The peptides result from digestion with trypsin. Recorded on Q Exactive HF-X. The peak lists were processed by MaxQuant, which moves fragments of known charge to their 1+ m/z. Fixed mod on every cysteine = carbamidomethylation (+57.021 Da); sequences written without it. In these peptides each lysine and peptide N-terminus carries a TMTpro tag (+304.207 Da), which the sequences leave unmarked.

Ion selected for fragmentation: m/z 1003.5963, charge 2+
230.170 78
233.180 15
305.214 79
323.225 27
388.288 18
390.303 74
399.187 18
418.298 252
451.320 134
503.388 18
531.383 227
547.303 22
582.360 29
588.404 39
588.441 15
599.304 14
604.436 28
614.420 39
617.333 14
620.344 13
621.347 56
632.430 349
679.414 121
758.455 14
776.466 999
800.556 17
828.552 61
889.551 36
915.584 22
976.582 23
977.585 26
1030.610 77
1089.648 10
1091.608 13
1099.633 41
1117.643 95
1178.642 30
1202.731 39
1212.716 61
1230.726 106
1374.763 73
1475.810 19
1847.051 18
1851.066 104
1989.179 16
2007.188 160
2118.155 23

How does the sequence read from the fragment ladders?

The precursor, m/z 1003.5963 with charge state 2+, has neutral mass 2005.178 Da.

y ions, from the C-terminus, starting at water plus a proton (19.018):
y1 451.320: +432.302 = K(+304.21)
y2 582.360: +131.040 = M
y3 679.414: +97.054 = P
y4 776.466: +97.052 = P
y5 889.551: +113.085 = L/I
y6 976.582: +87.031 = S
y7 1091.608: +115.026 = D
y8 1178.642: +87.034 = S
y10 1374.763: +196.121 = tentatively P + V, order unknown
y11 1475.810: +101.047 = T
From the final y ion to the full peptide (MH+): 530.38 = a mass that would fit L/I + L/I, after taking off the terminal +304.21

Starting from a proton (1.007), the b series reads from the N-terminus:
b1 418.298: +417.291 = L/I with the terminal +304.21
b2 531.383: +113.085 = L/I
b3 632.430: +101.047 = T
b5 828.552: +196.122 = tentatively P + V, order unknown
b6 915.584: +87.032 = S
b7 1030.610: +115.026 = D
b8 1117.643: +87.033 = S
b9 1230.726: +113.083 = L/I

Partial sequence: LLT[196.122 Da]SDSLPPMK. L stands for leucine or isoleucine, which have the same mass.

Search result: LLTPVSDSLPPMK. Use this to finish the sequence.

196.122 Da is PV, whose residues add up to 196.121.
The peptide's calculated mass is 2005.178 Da.

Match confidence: almost certain, 99%
Interpreted peaks:
- y(1), 451.320
- y(2), 582.360
- y(3), 679.414
- y(4), 776.466
- y(5), 889.551
- y(6), 976.582
- y(7), 1091.608
- y(8), 1178.642
- y(10), 1374.763
- y(11), 1475.810
- b(1), 418.298
- b(2), 531.383
- b(3), 632.430
- b(5), 828.552
- b(6), 915.584
- b(7), 1030.610
- b(8), 1117.643
- b(9), 1230.726
- y(4)-H2O, 758.455
- b(3)-H2O, 614.420
- b(8)-H2O, 1099.633
- b(9)-H2O, 1212.716
- a(1), 390.303
- a(2), 503.388
- a(3), 604.436
- a(5), 800.556
- a(8), 1089.648
- a(9), 1202.731
- PVSD internal, 399.187
- PVSDSL internal, 599.304
- tag ion, 305.214
- y(6) 13C, 977.585